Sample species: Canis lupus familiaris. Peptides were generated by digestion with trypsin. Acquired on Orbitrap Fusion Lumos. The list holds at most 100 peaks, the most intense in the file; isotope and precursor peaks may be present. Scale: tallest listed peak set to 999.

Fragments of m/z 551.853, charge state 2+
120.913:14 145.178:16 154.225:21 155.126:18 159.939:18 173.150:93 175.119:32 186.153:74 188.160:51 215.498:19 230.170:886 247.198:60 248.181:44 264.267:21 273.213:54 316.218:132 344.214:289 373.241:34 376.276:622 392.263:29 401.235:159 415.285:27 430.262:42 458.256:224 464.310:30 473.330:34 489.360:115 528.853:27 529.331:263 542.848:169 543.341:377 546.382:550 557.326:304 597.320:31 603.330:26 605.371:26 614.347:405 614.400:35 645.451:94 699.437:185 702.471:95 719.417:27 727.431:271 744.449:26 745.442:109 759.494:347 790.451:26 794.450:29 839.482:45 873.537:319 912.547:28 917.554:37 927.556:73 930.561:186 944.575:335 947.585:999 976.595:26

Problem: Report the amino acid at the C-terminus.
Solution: Lysine, written K.

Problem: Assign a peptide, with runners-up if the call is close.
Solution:
- [TMT6plex]-NGGVGIK[TMT6plex] (very high, 99%)

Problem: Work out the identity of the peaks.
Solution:
- tag ion, 230.17
- y1, 376.28
- y3, 546.38
- b5, 614.35
- precursor-NH3^2+, 543.34
- y6, 759.49
- b4, 557.33
- b1, 344.21
- b6, 727.43
- a4, 529.33
- b3, 458.26
- a6, 699.44
- precursor-H2O^2+, 542.85
- b2, 401.24
- a1, 316.22
- y2, 489.36
- y5, 702.47
- y4, 645.45
- a3, 430.26
- a2, 373.24
- b5-NH3, 597.32

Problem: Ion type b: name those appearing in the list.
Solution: b1, b2, b3, b4, b5 and b6.